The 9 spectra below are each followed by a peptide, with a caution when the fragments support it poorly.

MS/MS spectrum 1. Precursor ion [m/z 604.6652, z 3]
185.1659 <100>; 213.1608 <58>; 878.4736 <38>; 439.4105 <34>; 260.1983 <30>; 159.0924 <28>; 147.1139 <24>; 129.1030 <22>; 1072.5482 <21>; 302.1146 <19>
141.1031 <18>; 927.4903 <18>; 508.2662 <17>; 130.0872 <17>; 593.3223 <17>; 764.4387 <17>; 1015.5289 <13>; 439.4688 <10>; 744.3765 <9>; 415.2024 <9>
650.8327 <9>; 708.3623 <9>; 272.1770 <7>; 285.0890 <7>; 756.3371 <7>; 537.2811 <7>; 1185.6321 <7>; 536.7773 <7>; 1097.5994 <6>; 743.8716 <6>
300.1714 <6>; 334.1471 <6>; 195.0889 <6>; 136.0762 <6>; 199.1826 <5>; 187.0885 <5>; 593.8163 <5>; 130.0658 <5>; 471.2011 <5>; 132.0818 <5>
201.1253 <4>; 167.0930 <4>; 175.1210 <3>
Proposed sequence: VLLWDIGHGLM[+31.9898]VGELK
Posterior probability: 0.85
Next best: none
PTMs: dioxidation on M11
Calculated monoisotopic mass: 1810.9651 Da
Precursor error: +4.8 ppm
Cleavages seen: 10 of 15
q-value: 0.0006
Observed mass: 1810.974 Da
What each peak is:
185.1659 <100> "a2"; 213.1608 <58> "b2"; 878.4736 <38> "y8"; 439.4105 <34> "?"; 260.1983 <30> "y2"; 159.0924 <28> "immonium W"; 147.1139 <24> "y1"; 129.1030 <22> "y1-H2O"; 1072.5482 <21> "y10"; 302.1146 <19> "internal WD"
141.1031 <18> "?"; 927.4903 <18> "?"; 508.2662 <17> "y9^2"; 130.0872 <17> "y1-NH3"; 593.3223 <17> "y11^2"; 764.4387 <17> "?"; 1015.5289 <13> "y9"; 439.4688 <10> "?"; 744.3765 <9> "y13^2 M+1"; 415.2024 <9> "internal LWD"
650.8327 <9> "y12^2"; 708.3623 <9> "y6"; 272.1770 <7> "internal LW-CO"; 285.0890 <7> "?"; 756.3371 <7> "?"; 537.2811 <7> "y10^2 M+1"; 1185.6321 <7> "y11"; 536.7773 <7> "y10^2"; 1097.5994 <6> "?"; 743.8716 <6> "y13^2"
300.1714 <6> "internal LW"; 334.1471 <6> "internal GLM[+31.9898]"; 195.0889 <6> "internal GH"; 136.0762 <6> "?"; 199.1826 <5> "?"; 187.0885 <5> "?"; 593.8163 <5> "?"; 130.0658 <5> "?"; 471.2011 <5> "internal HGLM[+31.9898]"; 132.0818 <5> "?"
201.1253 <4> "?"; 167.0930 <4> "internal GH-CO"; 175.1210 <3> "?"

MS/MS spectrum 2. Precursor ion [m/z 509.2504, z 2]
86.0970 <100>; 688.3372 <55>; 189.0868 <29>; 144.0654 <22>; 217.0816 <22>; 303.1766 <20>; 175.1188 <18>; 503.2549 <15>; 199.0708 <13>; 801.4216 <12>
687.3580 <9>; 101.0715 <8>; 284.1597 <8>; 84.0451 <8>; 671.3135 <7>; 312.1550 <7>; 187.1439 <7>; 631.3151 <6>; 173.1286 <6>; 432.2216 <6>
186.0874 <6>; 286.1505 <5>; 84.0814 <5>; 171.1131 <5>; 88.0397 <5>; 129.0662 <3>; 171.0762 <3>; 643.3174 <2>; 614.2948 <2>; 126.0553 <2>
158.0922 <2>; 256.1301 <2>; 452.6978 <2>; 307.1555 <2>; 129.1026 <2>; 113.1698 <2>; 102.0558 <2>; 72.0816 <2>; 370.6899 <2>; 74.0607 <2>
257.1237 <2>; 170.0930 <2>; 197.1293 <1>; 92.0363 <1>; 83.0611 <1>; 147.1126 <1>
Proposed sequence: DTLGQAQ[+0.9840]QR
Posterior probability: 0.98
Next best: none
PTMs: deamidation on Q7
Calculated monoisotopic mass: 1016.4887 Da
Precursor error: -2.4 ppm
Cleavages seen: 7 of 8
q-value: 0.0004
Observed mass: 1016.486 Da
What each peak is:
86.0970 <100> "immonium L/I"; 688.3372 <55> "y6"; 189.0868 <29> "a2"; 144.0654 <22> "?"; 217.0816 <22> "b2"; 303.1766 <20> "y2"; 175.1188 <18> "y1"; 503.2549 <15> "y4"; 199.0708 <13> "b2-H2O"; 801.4216 <12> "y7"
687.3580 <9> "?"; 101.0715 <8> "immonium Q"; 284.1597 <8> "?"; 84.0451 <8> "immonium Q-NH3"; 671.3135 <7> "y6-NH3"; 312.1550 <7> "b3-H2O"; 187.1439 <7> "?"; 631.3151 <6> "y5"; 173.1286 <6> "?"; 432.2216 <6> "y3"
186.0874 <6> "internal GQ"; 286.1505 <5> "y2-NH3"; 84.0814 <5> "?"; 171.1131 <5> "internal LG"; 88.0397 <5> "a1"; 129.0662 <3> "?"; 171.0762 <3> "?"; 643.3174 <2> "?"; 614.2948 <2> "y5-NH3"; 126.0553 <2> "?"
158.0922 <2> "y1-NH3"; 256.1301 <2> "?"; 452.6978 <2> "?"; 307.1555 <2> "?"; 129.1026 <2> "?"; 113.1698 <2> "?"; 102.0558 <2> "?"; 72.0816 <2> "?"; 370.6899 <2> "?"; 74.0607 <2> "immonium T"
257.1237 <2> "internal GQA"; 170.0930 <2> "?"; 197.1293 <1> "?"; 92.0363 <1> "?"; 83.0611 <1> "?"; 147.1126 <1> "?"

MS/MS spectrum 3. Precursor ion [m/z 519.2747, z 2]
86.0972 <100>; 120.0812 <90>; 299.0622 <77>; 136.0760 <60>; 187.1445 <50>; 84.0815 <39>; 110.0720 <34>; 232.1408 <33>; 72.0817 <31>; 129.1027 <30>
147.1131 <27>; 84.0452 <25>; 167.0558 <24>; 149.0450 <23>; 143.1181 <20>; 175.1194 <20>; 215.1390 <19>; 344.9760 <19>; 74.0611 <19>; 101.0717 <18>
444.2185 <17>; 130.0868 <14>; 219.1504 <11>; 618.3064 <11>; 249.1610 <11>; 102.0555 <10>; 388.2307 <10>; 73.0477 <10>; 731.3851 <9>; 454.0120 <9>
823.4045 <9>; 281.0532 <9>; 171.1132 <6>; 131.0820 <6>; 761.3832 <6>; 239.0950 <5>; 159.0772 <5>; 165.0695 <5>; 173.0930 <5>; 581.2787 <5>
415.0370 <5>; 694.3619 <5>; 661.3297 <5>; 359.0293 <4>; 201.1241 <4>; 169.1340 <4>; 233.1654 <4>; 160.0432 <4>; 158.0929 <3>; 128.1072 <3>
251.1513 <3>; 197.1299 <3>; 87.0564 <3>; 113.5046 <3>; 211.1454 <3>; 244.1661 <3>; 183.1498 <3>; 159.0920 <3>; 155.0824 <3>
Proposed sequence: TIELHPDGR
Posterior probability: 0.90
Next best: none
PTMs: none
Calculated monoisotopic mass: 1036.5302 Da
Precursor error: +4.5 ppm
Cleavages seen: 6 of 8
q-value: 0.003
Observed mass: 1036.535 Da
Cleavage: one end was not made by the enzyme
What each peak is:
86.0972 <100> "immonium L/I"; 120.0812 <90> "?"; 299.0622 <77> "?"; 136.0760 <60> "?"; 187.1445 <50> "a2"; 84.0815 <39> "?"; 110.0720 <34> "immonium H"; 232.1408 <33> "y2"; 72.0817 <31> "?"; 129.1027 <30> "?"
147.1131 <27> "?"; 84.0452 <25> "immonium E-H2O"; 167.0558 <24> "?"; 149.0450 <23> "?"; 143.1181 <20> "?"; 175.1194 <20> "y1"; 215.1390 <19> "b2"; 344.9760 <19> "?"; 74.0611 <19> "a1"; 101.0717 <18> "?"
444.2185 <17> "y4"; 130.0868 <14> "?"; 219.1504 <11> "?"; 618.3064 <11> "?"; 249.1610 <11> "?"; 102.0555 <10> "immonium E"; 388.2307 <10> "?"; 73.0477 <10> "?"; 731.3851 <9> "?"; 454.0120 <9> "?"
823.4045 <9> "y7"; 281.0532 <9> "?"; 171.1132 <6> "?"; 131.0820 <6> "?"; 761.3832 <6> "?"; 239.0950 <5> "?"; 159.0772 <5> "?"; 165.0695 <5> "?"; 173.0930 <5> "?"; 581.2787 <5> "y5"
415.0370 <5> "?"; 694.3619 <5> "y6"; 661.3297 <5> "?"; 359.0293 <4> "?"; 201.1241 <4> "?"; 169.1340 <4> "?"; 233.1654 <4> "?"; 160.0432 <4> "?"; 158.0929 <3> "y1-NH3"; 128.1072 <3> "?"
251.1513 <3> "?"; 197.1299 <3> "b2-H2O"; 87.0564 <3> "?"; 113.5046 <3> "?"; 211.1454 <3> "?"; 244.1661 <3> "?"; 183.1498 <3> "?"; 159.0920 <3> "?"; 155.0824 <3> "?"

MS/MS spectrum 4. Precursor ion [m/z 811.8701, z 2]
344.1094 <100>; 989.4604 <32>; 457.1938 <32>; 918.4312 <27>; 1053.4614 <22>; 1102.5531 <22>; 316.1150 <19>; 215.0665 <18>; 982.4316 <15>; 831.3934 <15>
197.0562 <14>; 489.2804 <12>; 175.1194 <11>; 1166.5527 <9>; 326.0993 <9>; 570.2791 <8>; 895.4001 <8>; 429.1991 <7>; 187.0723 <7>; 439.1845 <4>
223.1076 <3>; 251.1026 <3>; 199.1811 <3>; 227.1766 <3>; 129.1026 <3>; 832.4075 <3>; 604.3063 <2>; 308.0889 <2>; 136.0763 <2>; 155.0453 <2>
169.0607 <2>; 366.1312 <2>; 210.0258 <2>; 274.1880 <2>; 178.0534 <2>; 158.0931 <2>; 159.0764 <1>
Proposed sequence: [+42.0106]-DGEILASGSM[+15.9949]DNTVR
Posterior probability: 0.85
Next best: none
PTMs: acetylation on the N-terminus and oxidation on M10
Calculated monoisotopic mass: 1621.7254 Da
Precursor error: +0.2 ppm
Cleavages seen: 10 of 14
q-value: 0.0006
Observed mass: 1621.726 Da
What each peak is:
344.1094 <100> "b3"; 989.4604 <32> "y10-CH4SO"; 457.1938 <32> "b4"; 918.4312 <27> "y9-CH4SO"; 1053.4614 <22> "y10"; 1102.5531 <22> "y11-CH4SO"; 316.1150 <19> "a3"; 215.0665 <18> "b2"; 982.4316 <15> "y9"; 831.3934 <15> "y8-CH4SO"
197.0562 <14> "b2-H2O"; 489.2804 <12> "y4"; 175.1194 <11> "y1"; 1166.5527 <9> "y11"; 326.0993 <9> "b3-H2O"; 570.2791 <8> "b5"; 895.4001 <8> "y8"; 429.1991 <7> "a4"; 187.0723 <7> "a2"; 439.1845 <4> "b4-H2O"
223.1076 <3> "?"; 251.1026 <3> "?"; 199.1811 <3> "internal IL-CO"; 227.1766 <3> "internal IL"; 129.1026 <3> "?"; 832.4075 <3> "?"; 604.3063 <2> "y5"; 308.0889 <2> "?"; 136.0763 <2> "?"; 155.0453 <2> "?"
169.0607 <2> "?"; 366.1312 <2> "?"; 210.0258 <2> "?"; 274.1880 <2> "y2"; 178.0534 <2> "?"; 158.0931 <2> "y1-NH3"; 159.0764 <1> "internal AS"

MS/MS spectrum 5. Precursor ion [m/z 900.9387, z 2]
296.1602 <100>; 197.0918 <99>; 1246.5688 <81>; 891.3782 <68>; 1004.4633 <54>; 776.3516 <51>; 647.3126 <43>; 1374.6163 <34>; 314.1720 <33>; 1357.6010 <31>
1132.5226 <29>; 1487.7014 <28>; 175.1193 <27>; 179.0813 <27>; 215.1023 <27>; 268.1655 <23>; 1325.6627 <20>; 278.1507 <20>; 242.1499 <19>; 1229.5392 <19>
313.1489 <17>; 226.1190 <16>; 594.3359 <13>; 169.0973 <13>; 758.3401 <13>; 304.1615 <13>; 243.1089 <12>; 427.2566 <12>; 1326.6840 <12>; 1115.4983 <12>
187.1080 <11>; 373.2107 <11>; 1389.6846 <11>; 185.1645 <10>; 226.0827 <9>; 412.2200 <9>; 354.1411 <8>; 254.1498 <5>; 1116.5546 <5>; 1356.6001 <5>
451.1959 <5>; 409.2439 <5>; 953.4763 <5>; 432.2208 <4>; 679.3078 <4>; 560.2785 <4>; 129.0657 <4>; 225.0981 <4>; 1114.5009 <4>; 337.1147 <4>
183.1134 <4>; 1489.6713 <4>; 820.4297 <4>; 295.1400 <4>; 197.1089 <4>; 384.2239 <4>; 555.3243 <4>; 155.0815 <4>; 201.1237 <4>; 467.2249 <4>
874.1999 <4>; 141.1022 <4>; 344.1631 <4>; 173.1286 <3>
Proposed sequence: [+42.0106]-ATVLQNQLDESQQER
Posterior probability: 0.85
Next best: none
PTMs: acetylation on the N-terminus
Calculated monoisotopic mass: 1799.8650 Da
Precursor error: -1.2 ppm
Cleavages seen: 13 of 14
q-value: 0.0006
Observed mass: 1799.863 Da
What each peak is:
296.1602 <100> "b3-H2O"; 197.0918 <99> "b2-H2O"; 1246.5688 <81> "y10"; 891.3782 <68> "y7"; 1004.4633 <54> "y8"; 776.3516 <51> "y6"; 647.3126 <43> "y5"; 1374.6163 <34> "y11"; 314.1720 <33> "b3"; 1357.6010 <31> "y11-NH3"
1132.5226 <29> "y9"; 1487.7014 <28> "y12"; 175.1193 <27> "y1"; 179.0813 <27> "?"; 215.1023 <27> "b2"; 268.1655 <23> "?"; 1325.6627 <20> "?"; 278.1507 <20> "?"; 242.1499 <19> "internal LQ"; 1229.5392 <19> "y10-NH3"
313.1489 <17> "?"; 226.1190 <16> "?"; 594.3359 <13> "?"; 169.0973 <13> "?"; 758.3401 <13> "y6-H2O"; 304.1615 <13> "y2"; 243.1089 <12> "internal QN"; 427.2566 <12> "b4"; 1326.6840 <12> "?"; 1115.4983 <12> "y9-NH3"
187.1080 <11> "a2"; 373.2107 <11> "?"; 1389.6846 <11> "?"; 185.1645 <10> "?"; 226.0827 <9> "?"; 412.2200 <9> "?"; 354.1411 <8> "?"; 254.1498 <5> "?"; 1116.5546 <5> "?"; 1356.6001 <5> "y11-H2O"
451.1959 <5> "?"; 409.2439 <5> "b4-H2O"; 953.4763 <5> "?"; 432.2208 <4> "y3"; 679.3078 <4> "y11-NH3^2"; 560.2785 <4> "y4"; 129.0657 <4> "?"; 225.0981 <4> "?"; 1114.5009 <4> "y9-H2O"; 337.1147 <4> "?"
183.1134 <4> "internal TV-H2O"; 1489.6713 <4> "?"; 820.4297 <4> "?"; 295.1400 <4> "?"; 197.1089 <4> "?"; 384.2239 <4> "?"; 555.3243 <4> "?"; 155.0815 <4> "?"; 201.1237 <4> "internal TV"; 467.2249 <4> "?"
874.1999 <4> "?"; 141.1022 <4> "?"; 344.1631 <4> "?"; 173.1286 <3> "internal TV-CO"

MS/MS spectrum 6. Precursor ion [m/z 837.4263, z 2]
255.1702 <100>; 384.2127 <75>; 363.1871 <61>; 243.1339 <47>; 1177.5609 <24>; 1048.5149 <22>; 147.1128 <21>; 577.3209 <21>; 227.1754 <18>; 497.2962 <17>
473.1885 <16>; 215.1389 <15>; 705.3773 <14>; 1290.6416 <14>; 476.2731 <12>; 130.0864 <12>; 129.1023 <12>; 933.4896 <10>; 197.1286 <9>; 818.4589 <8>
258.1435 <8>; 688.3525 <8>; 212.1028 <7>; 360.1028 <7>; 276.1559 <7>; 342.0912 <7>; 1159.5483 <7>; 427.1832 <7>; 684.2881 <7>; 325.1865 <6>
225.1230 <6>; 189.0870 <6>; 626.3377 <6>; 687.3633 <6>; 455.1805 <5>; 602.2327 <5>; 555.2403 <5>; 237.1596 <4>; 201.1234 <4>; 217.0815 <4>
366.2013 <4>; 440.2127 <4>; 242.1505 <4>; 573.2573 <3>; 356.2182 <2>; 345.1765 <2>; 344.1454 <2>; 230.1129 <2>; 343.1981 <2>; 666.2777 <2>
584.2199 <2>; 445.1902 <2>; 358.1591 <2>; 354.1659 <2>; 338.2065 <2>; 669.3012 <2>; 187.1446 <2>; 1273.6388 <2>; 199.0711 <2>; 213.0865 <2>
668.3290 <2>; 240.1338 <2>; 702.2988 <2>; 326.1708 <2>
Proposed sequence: [+27.9949]-ILELEDDIQTISEK
Posterior probability: 0.85
Next best: none
PTMs: formylation on the N-terminus
Calculated monoisotopic mass: 1672.8407 Da
Precursor error: -1.6 ppm
Cleavages seen: 12 of 13
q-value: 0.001
Observed mass: 1672.838 Da
What each peak is:
255.1702 <100> "b2"; 384.2127 <75> "b3"; 363.1871 <61> "y3"; 243.1339 <47> "internal LE"; 1177.5609 <24> "y10"; 1048.5149 <22> "y9"; 147.1128 <21> "y1"; 577.3209 <21> "y5"; 227.1754 <18> "a2"; 497.2962 <17> "b4"
473.1885 <16> "internal LEDD"; 215.1389 <15> "internal TI"; 705.3773 <14> "y6"; 1290.6416 <14> "y11"; 476.2731 <12> "y4"; 130.0864 <12> "y1-NH3"; 129.1023 <12> "y1-H2O"; 933.4896 <10> "y8"; 197.1286 <9> "internal TI-H2O"; 818.4589 <8> "y7"
258.1435 <8> "y2-H2O"; 688.3525 <8> "y6-NH3"; 212.1028 <7> "internal QT-H2O"; 360.1028 <7> "internal EDD"; 276.1559 <7> "y2"; 342.0912 <7> "internal EDD-H2O"; 1159.5483 <7> "y10-H2O"; 427.1832 <7> "?"; 684.2881 <7> "?"; 325.1865 <6> "internal IQT-H2O"
225.1230 <6> "internal LE-H2O"; 189.0870 <6> "internal SE-CO"; 626.3377 <6> "b5"; 687.3633 <6> "y6-H2O"; 455.1805 <5> "?"; 602.2327 <5> "?"; 555.2403 <5> "?"; 237.1596 <4> "b2-H2O"; 201.1234 <4> "internal IS"; 217.0815 <4> "internal SE"
366.2013 <4> "b3-H2O"; 440.2127 <4> "?"; 242.1505 <4> "internal IQ"; 573.2573 <3> "?"; 356.2182 <2> "a3"; 345.1765 <2> "y3-H2O"; 344.1454 <2> "internal DDI"; 230.1129 <2> "internal QT"; 343.1981 <2> "internal IQT"; 666.2777 <2> "?"
584.2199 <2> "?"; 445.1902 <2> "?"; 358.1591 <2> "internal LED"; 354.1659 <2> "?"; 338.2065 <2> "?"; 669.3012 <2> "?"; 187.1446 <2> "internal TI-CO"; 1273.6388 <2> "?"; 199.0711 <2> "internal SE-H2O"; 213.0865 <2> "?"
668.3290 <2> "?"; 240.1338 <2> "?"; 702.2988 <2> "?"; 326.1708 <2> "?"

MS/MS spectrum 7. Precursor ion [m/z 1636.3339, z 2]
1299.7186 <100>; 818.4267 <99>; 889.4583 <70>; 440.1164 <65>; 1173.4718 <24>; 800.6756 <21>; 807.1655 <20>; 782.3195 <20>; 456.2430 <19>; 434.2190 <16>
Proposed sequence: DKDQDSITGVSENGEGIILPSIIAPSSLASEK picked at isotope +1
Posterior probability: 0.35
Next best: DKDQDSITGVSEN[+0.9840]GEGIILPSIIAPSSLASEK 0.20
Observed mass: 3270.653 Da (M+1 peak)
What each peak is (top candidate):
1299.7186 <100> "y13"; 818.4267 <99> "y8"; 889.4583 <70> "y9"; 440.1164 <65> "?"; 1173.4718 <24> "?"; 800.6756 <21> "?"; 807.1655 <20> "?"; 782.3195 <20> "?"; 456.2430 <19> "internal PSSLA"; 434.2190 <16> "y4"

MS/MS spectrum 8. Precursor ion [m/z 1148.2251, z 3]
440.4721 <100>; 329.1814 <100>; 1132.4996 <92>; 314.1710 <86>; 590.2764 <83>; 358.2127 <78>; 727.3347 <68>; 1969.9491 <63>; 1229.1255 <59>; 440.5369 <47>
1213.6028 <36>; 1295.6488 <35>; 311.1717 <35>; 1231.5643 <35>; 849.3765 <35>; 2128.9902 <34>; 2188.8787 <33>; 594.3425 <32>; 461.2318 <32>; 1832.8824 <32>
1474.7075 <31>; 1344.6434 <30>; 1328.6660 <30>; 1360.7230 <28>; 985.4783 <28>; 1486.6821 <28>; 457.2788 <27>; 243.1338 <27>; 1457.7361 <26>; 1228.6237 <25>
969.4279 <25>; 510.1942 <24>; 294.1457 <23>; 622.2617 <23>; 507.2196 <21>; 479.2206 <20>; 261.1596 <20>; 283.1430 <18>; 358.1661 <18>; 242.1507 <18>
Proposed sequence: AELSQ[+0.9840]LFYPLFVHM[+15.9949]YLELVYNQHENEAK
Posterior probability: 0.50
Next best: AELSQLFYPLFVHM[+15.9949]YLELVYNQHENEAK picked at isotope +1 0.35
Observed mass: 3441.653 Da
What each peak is (top candidate):
440.4721 <100> "?"; 329.1814 <100> "y3-H2O"; 1132.4996 <92> "y9"; 314.1710 <86> "b3"; 590.2764 <83> "y5"; 358.2127 <78> "internal PLF"; 727.3347 <68> "y6"; 1969.9491 <63> "b16"; 1229.1255 <59> "b20-NH3^2"; 440.5369 <47> "?"
1213.6028 <36> "?"; 1295.6488 <35> "?"; 311.1717 <35> "?"; 1231.5643 <35> "y10"; 849.3765 <35> "?"; 2128.9902 <34> "?"; 2188.8787 <33> "?"; 594.3425 <32> "?"; 461.2318 <32> "y4"; 1832.8824 <32> "?"
1474.7075 <31> "?"; 1344.6434 <30> "y11"; 1328.6660 <30> "?"; 1360.7230 <28> "?"; 985.4783 <28> "b16^2"; 1486.6821 <28> "?"; 457.2788 <27> "internal PLFV"; 243.1338 <27> "internal EL"; 1457.7361 <26> "?"; 1228.6237 <25> "b20-H2O^2"
969.4279 <25> "y8"; 510.1942 <24> "internal HENE"; 294.1457 <23> "?"; 622.2617 <23> "?"; 507.2196 <21> "?"; 479.2206 <20> "?"; 261.1596 <20> "internal LF"; 283.1430 <18> "?"; 358.1661 <18> "?"; 242.1507 <18> "?"

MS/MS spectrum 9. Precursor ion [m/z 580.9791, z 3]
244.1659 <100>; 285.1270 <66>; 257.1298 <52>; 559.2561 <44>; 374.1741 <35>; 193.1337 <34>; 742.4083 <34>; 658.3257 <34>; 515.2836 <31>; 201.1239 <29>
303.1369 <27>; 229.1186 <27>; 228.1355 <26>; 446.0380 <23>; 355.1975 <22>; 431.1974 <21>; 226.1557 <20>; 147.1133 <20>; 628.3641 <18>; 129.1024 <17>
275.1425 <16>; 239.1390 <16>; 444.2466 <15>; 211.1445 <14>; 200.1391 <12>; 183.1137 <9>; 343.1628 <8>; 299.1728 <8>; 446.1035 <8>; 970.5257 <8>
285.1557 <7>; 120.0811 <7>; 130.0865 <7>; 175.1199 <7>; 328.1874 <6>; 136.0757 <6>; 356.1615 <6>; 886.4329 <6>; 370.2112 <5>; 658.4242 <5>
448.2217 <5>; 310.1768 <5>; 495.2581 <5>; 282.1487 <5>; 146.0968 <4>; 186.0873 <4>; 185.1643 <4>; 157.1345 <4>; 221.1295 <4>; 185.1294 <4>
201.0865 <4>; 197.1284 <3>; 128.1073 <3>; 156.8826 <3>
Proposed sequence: [+42.0106]-M[+15.9949]IAGQVLDINLAAEPK
Posterior probability: 0.90
Next best: none
PTMs: acetylation on the N-terminus and oxidation on M1
Calculated monoisotopic mass: 1739.9128 Da
Precursor error: +1.5 ppm
Cleavages seen: 13 of 15
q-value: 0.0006
Observed mass: 1739.915 Da
What each peak is:
244.1659 <100> "y2"; 285.1270 <66> "b2-H2O"; 257.1298 <52> "?"; 559.2561 <44> "b5"; 374.1741 <35> "b3"; 193.1337 <34> "?"; 742.4083 <34> "y7"; 658.3257 <34> "b6"; 515.2836 <31> "y5"; 201.1239 <29> "internal LD-CO"
303.1369 <27> "b2"; 229.1186 <27> "internal LD"; 228.1355 <26> "internal QV"; 446.0380 <23> "?"; 355.1975 <22> "y3-H2O"; 431.1974 <21> "b4"; 226.1557 <20> "y2-H2O"; 147.1133 <20> "y1"; 628.3641 <18> "y6"; 129.1024 <17> "y1-H2O"
275.1425 <16> "a2"; 239.1390 <16> "b2-CH4SO"; 444.2466 <15> "y4"; 211.1445 <14> "?"; 200.1391 <12> "internal QV-CO"; 183.1137 <9> "?"; 343.1628 <8> "internal DIN"; 299.1728 <8> "internal NLA"; 446.1035 <8> "?"; 970.5257 <8> "y9"
285.1557 <7> "internal GQV"; 120.0811 <7> "?"; 130.0865 <7> "y1-NH3"; 175.1199 <7> "?"; 328.1874 <6> "internal VLD"; 136.0757 <6> "?"; 356.1615 <6> "b3-H2O"; 886.4329 <6> "b8"; 370.2112 <5> "internal IAGQ"; 658.4242 <5> "?"
448.2217 <5> "?"; 310.1768 <5> "b3-CH4SO"; 495.2581 <5> "b5-CH4SO"; 282.1487 <5> "?"; 146.0968 <4> "?"; 186.0873 <4> "internal GQ"; 185.1643 <4> "?"; 157.1345 <4> "internal IA-CO"; 221.1295 <4> "?"; 185.1294 <4> "internal IA"
201.0865 <4> "internal AE"; 197.1284 <3> "?"; 128.1073 <3> "?"; 156.8826 <3> "?"

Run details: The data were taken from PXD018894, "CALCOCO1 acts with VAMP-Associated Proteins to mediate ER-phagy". Species: Homo sapiens. The study asks which proteins interact with the autophagy receptor CALCOCO1 and how it mediates ER-phagy. EGFP-CALCOCO1 was immunoprecipitated from stably expressing HEK293 cells and bound proteins were identified by mass spectrometry, filtered against a GFP control pull-down. Digest: trypsin. Note that the data were acquired on Q Exactive with HCD fragmentation.